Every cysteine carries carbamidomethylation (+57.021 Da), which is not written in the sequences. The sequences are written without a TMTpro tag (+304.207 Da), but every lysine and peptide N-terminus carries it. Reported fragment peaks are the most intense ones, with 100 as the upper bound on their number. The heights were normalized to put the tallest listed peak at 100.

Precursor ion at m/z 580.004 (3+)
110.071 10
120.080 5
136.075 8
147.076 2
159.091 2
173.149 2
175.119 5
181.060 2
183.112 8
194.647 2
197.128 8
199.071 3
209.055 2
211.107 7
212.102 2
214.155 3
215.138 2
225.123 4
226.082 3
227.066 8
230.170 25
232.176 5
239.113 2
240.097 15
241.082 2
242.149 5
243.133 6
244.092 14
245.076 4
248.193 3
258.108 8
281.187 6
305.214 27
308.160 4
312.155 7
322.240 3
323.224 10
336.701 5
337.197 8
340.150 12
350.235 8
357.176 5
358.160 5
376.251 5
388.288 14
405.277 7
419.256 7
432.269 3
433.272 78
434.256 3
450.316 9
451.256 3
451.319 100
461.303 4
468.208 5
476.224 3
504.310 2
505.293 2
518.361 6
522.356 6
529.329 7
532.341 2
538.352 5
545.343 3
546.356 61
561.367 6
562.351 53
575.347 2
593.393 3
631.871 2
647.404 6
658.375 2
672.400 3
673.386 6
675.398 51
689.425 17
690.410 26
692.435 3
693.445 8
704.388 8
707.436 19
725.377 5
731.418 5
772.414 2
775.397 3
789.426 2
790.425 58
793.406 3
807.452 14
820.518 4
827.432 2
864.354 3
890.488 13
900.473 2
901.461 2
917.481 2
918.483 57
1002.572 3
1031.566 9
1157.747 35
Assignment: QLEDQLQQK - firm, 99%
Mods: only the fixed ones | Elemental formula: C63[13C]14H130N16[15N]4O24 | Theoretical neutral mass: 1736.9918 Da | Share of listed intensity explained: 65% | From protein: Golgb1 protein (Golgb1, B2RWW2) | Taxon: Mus musculus | Observed mass: 1736.990 Da | Order taken from the database: none
Assignments: 451.319 y1 | 707.436 y3 | 820.518 y4 | 433.272 b1 | 546.356 b2 | 675.398 b3 | 790.425 b4 | 918.483 b5 | 1031.566 b6 | 561.367 y2-H2O | 562.351 y2-NH3 | 689.425 y3-H2O | 690.410 y3-NH3 | 529.329 b2-NH3 | 658.375 b3-NH3 | 772.414 b4-H2O | 900.473 b5-H2O | 901.461 b5-NH3 | 405.277 a1 | 518.361 a2 | 647.404 a3 | 890.488 a5 | 214.155 int QL-CO | 215.138 int LE-CO | 225.123 int LE-H2O | 227.066 int ED-H2O | 242.149 int QL | 243.133 int LE | 244.092 int DQ | 245.076 int ED | 340.150 int LED-H2O | 357.176 int DQL | 358.160 int LED | 305.214 tag ion

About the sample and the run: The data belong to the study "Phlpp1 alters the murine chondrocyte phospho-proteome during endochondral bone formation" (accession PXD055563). Species: Mus musculus. Recorded for this sample: material: chondrocytes; extract: total protein (unenriched); fraction: 11. The peptides result from digestion with trypsin. Mass spectrometer: Orbitrap Fusion Lumos.